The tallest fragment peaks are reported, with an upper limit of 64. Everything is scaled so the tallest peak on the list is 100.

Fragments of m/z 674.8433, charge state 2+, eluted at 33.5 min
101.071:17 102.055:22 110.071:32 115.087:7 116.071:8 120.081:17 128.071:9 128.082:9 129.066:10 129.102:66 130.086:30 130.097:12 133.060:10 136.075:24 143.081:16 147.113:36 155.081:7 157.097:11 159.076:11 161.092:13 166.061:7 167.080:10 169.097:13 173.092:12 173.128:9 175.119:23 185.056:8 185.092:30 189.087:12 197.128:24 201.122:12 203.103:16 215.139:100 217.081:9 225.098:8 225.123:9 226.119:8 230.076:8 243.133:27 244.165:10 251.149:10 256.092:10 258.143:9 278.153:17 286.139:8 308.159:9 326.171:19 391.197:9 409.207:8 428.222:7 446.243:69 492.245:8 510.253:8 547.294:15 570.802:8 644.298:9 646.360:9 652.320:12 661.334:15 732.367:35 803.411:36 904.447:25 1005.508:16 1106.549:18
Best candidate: EITTTAANTPAMK - 99%
Modified residues: none
Molecular formula: C56H97N15O21S
Calculated monoisotopic mass: 1347.6704 Da
Precursor mass error: +1.2 ppm
Explained intensity: 60%
Bond coverage: 10 of 12
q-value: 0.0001
Order not fixed by the main ion series: E1-I2, P10-A11
Interpreted peaks: a1 102.055; int(AA-CO) 115.087; y1-H2O 129.102; y1-NH3 130.086; int(AA) 143.081; y1 147.113; int(TA-H2O) 155.081; int(PA) 169.097; int(TA) 173.092; int(TT-H2O) 185.092; int(TT) 203.103; a2 215.139; b2-H2O 225.123; b2 243.133; y2 278.153; b3-H2O 326.171; y4 446.243; y5 547.294; y6-NH3 644.298; y6 661.334; y7 732.367; y8 803.411; y9 904.447; y10 1005.508; y11 1106.549

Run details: The biological material was derived from Drosophila melanogaster. The digesting enzyme was trypsin. Acquired on Q Exactive with HCD.